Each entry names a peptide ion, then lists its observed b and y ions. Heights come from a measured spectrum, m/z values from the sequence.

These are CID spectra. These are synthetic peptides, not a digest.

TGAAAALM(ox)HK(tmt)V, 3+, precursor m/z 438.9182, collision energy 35
```text
> [159.08,14] <b2>
> [230.11,19] <b3>
> [301.15,12] <b4>
> [306.71,3] <y3++>
> [372.19,7] <b5>
> [380.22,7] <y4++>
> [420.71,9] <b9++>
> [472.28,36] <y6++>
> [475.34,2] <y2>
> [507.80,77] <y7++>
> [543.32,99] <y8++>
> [556.31,1] <b7>
> [578.84,100] <y9++>
> [607.35,29] <y10++>
> [612.40,3] <y3>
```

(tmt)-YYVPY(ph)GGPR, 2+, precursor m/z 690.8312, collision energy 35
```text
> [272.17,9] <y2>
> [329.19,2] <y3>
> [363.65,2] <y6++>
> [386.21,3] <y4>
> [393.23,36] <b1>
> [556.30,74] <b2>
> [629.24,3] <y5>
> [655.37,100] <b3>
> [726.30,86] <y6>
> [752.42,1] <b4>
> [825.37,69] <y7>
> [988.43,45] <y8>
> [995.45,5] <b5>
> [1052.47,4] <b6>
> [1109.49,15] <b7>
> [1206.54,7] <b8>
```

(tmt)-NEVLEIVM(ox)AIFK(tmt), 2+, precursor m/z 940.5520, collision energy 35
```text
> [344.21,11] <b1>
> [376.28,59] <y1>
> [473.26,53] <b2>
> [523.34,74] <y2>
> [533.83,4] <y7++>
> [572.32,57] <b3>
> [636.43,33] <y3>
> [654.89,1] <y9++>
> [685.41,50] <b4>
> [707.47,43] <y4>
> [768.95,3] <y11++>
> [814.45,100] <b5>
> [854.50,39] <y5>
> [927.53,55] <b6>
> [953.57,28] <y6>
> [1026.60,80] <b7>
> [1066.65,32] <y7>
> [1173.64,20] <b8>
> [1195.70,27] <y8>
> [1244.68,65] <b9>
> [1308.78,34] <y9>
> [1357.76,43] <b10>
> [1407.85,19] <y10>
> [1504.83,27] <b11>
> [1536.89,8] <y11>
```

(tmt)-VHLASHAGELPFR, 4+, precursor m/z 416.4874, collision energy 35
```text
> [175.12,14] <y1>
> [210.12,18] <y3++>
> [233.65,14] <b2++>
> [266.67,4] <y4++>
> [290.19,7] <b3++>
> [322.19,10] <y2>
> [325.71,4] <b4++>
> [329.24,8] <b1>
> [334.86,1] <b8+++>
> [359.70,1] <y6++>
> [369.23,15] <b5++>
> [395.22,8] <y7++>
> [419.24,2] <y3>
> [437.76,22] <b6++>
> [447.92,1] <b11+++>
> [463.75,3] <y8++>
> [466.30,34] <b2>
> [473.28,11] <b7++>
> [501.79,5] <b8++>
> [507.26,9] <y9++>
> [532.32,17] <y4>
> [542.78,21] <y10++>
> [566.31,100] <b9++>
> [579.38,1] <b3>
> [599.32,21] <y11++>
> [622.85,13] <b10++>
> [650.42,5] <b4>
> [661.37,8] <y5>
> [667.85,2] <y12++>
> [718.39,13] <y6>
> [737.45,3] <b5>
> [789.43,2] <y7>
```

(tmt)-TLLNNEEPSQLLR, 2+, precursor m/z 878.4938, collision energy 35
```text
> [288.20,1] <y2>
> [331.22,17] <b1>
> [401.29,3] <y3>
> [444.30,24] <b2>
> [529.35,7] <y4>
> [557.39,31] <b3>
> [616.38,2] <y5>
> [671.43,20] <b4>
> [713.43,100] <y6>
> [785.47,14] <b5>
> [842.47,32] <y7>
> [914.51,31] <b6>
> [971.52,10] <y8>
> [1043.56,85] <b7>
> [1085.56,17] <y9>
> [1140.61,1] <b8>
> [1199.60,37] <y10>
> [1227.64,2] <b9>
> [1312.69,25] <y11>
> [1355.70,6] <b10>
> [1425.77,17] <y12>
> [1468.78,5] <b11>
> [1581.87,13] <b12>
```

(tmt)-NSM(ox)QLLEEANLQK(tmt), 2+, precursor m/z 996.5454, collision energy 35
```text
> [376.28,60] <y1>
> [504.33,40] <y2>
> [617.42,40] <y3>
> [706.34,20] <b4>
> [731.46,40] <y4>
> [802.50,80] <y5>
> [819.42,40] <b5>
> [931.54,80] <y6>
> [932.51,100] <b6>
> [1060.58,80] <y7>
> [1061.55,80] <b7>
> [1173.67,80] <y8>
> [1190.59,40] <b8>
> [1286.75,40] <y9>
```

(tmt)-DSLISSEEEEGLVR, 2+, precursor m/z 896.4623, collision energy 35
```text
> [274.19,2] <y2>
> [345.20,30] <b1>
> [387.27,1] <y3>
> [432.23,31] <b2>
> [444.29,49] <y4>
> [545.31,65] <b3>
> [573.34,41] <y5>
> [658.40,76] <b4>
> [702.38,31] <y6>
> [745.43,30] <b5>
> [831.42,32] <y7>
> [832.46,25] <b6>
> [960.46,12] <y8>
> [961.50,36] <b7>
> [1047.50,30] <y9>
> [1090.55,40] <b8>
> [1134.53,100] <y10>
> [1219.59,46] <b9>
> [1247.61,49] <y11>
> [1348.63,46] <b10>
> [1360.70,16] <y12>
> [1405.65,16] <b11>
> [1447.73,54] <y13>
> [1518.74,17] <b12>
> [1617.81,20] <b13>
```

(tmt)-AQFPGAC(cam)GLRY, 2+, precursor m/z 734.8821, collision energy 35
```text
> [301.21,16] <b1>
> [338.18,4] <y2>
> [429.27,38] <b2>
> [447.22,4] <y8++>
> [508.29,4] <y4>
> [576.33,48] <b3>
> [644.35,100] <b10++>
> [668.32,5] <y5>
> [673.39,4] <b4>
> [730.41,2] <b5>
> [796.38,4] <y7>
> [801.45,11] <b6>
> [893.43,52] <y8>
> [961.48,7] <b7>
> [1018.50,11] <b8>
> [1040.50,20] <y9>
> [1131.58,9] <b9>
> [1168.56,16] <y10>
```